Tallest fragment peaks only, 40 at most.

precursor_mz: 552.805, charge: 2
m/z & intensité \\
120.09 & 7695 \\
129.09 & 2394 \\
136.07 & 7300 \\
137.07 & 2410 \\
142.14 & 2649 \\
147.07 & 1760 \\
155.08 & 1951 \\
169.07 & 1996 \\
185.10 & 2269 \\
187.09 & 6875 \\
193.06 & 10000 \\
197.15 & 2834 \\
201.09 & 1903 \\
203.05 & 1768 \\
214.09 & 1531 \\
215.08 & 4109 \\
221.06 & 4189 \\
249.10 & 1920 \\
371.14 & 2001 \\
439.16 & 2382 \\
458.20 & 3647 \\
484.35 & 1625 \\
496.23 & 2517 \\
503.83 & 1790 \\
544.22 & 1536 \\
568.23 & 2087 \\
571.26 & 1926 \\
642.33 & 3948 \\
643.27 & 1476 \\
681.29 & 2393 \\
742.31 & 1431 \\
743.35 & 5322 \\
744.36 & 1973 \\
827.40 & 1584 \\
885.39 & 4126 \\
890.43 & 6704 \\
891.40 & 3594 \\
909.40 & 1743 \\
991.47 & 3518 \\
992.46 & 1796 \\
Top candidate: ITFTALSSEK(+8.01)
Posterior probability: 0.99
Mods: a heavy SILAC label on K10
Elemental formula: C43[13C]6H81N9[15N]2O17
Source protein: Forkhead box protein K2 (FOXK2, Q01167)
Residues: 152-161
Observed mass: 1103.595 Da
Fragment annotation: 120.09 = F immonium, 187.09 = a2, 890.43 = y8, 743.35 = y7, 215.08 = b2, 642.33 = y6, 458.20 = y4, 891.40 = y8+i, 991.47 = y9, 197.15 = b2-H2O, 496.23 = y9²⁺, 371.14 = y3, 744.36 = y7+i, 155.08 = y1, 571.26 = y5, 992.46 = y9+i, 643.27 = y6+i

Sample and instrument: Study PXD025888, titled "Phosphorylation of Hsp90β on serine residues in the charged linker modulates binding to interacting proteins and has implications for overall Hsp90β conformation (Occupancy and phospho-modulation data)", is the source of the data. Sample species: Homo sapiens. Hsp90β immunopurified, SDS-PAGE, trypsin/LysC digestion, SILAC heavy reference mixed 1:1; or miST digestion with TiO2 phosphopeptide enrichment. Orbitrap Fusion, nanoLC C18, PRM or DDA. Which instrument? Orbitrap Fusion. Fragment tolerance: 0.5 m/z.